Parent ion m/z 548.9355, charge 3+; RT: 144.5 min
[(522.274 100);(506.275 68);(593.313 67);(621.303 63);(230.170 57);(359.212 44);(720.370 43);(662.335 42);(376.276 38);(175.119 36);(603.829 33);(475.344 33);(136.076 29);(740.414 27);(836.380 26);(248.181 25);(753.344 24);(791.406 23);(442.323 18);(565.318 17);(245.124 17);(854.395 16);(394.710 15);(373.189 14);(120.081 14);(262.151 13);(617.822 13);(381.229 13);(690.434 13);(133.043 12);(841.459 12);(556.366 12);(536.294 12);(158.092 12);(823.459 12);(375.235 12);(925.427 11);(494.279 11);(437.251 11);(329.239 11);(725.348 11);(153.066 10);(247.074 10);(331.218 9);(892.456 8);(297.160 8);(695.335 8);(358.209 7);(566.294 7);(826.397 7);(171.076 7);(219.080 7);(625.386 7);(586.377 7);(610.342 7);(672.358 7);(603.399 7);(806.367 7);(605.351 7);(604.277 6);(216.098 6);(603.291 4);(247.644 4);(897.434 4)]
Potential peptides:
1. [+229.1629]-EYAC[+57.0215]TAVDMISR: firm
Formula: C66[13C]4H114N17[15N]O23S2
Calculated monoisotopic mass: 1643.7850 Da
Error: -0.2 ppm
Matched intensity: 62%
Bond coverage: 11 of 11
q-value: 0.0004
Order taken from the database: none
Peak assignments: 133.043 = C(cam) immonium, 136.076 = Y immonium, 158.092 = y1-NH3, 175.119 = y1, 219.080 = DM-CO internal, 230.170 = intact tag, 245.124 = y2-NH3, 247.074 = DM internal, 262.151 = y2, 331.218 = a1, 358.209 = y3-NH3, 359.212 = b1, 375.235 = y3, 494.279 = a2, 506.275 = y4, 522.274 = b2, 565.318 = a3, 593.313 = b3, 603.291 = y5-H2O, 604.277 = y5-NH3, 621.303 = y5, 720.370 = y6, 725.348 = a4, 753.344 = b4, 791.406 = y7, 826.397 = a5, 836.380 = b5-H2O, 854.395 = b5, 892.456 = y8, 897.434 = a6, 925.427 = b6

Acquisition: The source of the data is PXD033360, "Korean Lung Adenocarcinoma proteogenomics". Taxonomy: Homo sapiens. Sample details: material: lung tissue; clinical group: never-smoker lung adenocarcinoma without EGFR or ALK alteration; extract: tryptic peptides, high-pH reversed-phase fraction, global proteome; fraction: 9. Protein digestion was performed with trypsin. Fragmentation was carried out by HCD, with Q Exactive as the instrument.